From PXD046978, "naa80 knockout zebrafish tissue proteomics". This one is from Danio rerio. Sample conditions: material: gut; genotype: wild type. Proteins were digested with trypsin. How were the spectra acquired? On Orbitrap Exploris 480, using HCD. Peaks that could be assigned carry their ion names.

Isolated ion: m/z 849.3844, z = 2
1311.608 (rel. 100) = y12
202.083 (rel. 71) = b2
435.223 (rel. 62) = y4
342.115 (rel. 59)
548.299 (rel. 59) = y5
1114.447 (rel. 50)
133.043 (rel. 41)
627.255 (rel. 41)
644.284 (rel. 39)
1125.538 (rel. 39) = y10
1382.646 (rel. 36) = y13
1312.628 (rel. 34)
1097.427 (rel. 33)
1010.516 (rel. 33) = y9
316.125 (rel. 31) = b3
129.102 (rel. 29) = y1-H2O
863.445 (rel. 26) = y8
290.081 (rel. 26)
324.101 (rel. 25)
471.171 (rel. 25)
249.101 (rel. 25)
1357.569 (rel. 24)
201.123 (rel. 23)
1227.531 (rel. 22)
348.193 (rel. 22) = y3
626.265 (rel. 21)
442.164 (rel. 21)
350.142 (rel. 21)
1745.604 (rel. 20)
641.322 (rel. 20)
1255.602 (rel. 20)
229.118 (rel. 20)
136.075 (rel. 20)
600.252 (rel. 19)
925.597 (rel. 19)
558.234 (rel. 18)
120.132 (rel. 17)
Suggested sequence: SNNAGEDFDTVLSSNK (99%)
Modified residues: none; Elemental formula: C69H108N20O30; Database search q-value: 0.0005; Protein's organism: Danio rerio; Precursor neutral mass: 1696.754 Da; Residues whose order the peaks leave open: S1-N2, G5-E6, D9-V11, S14-K16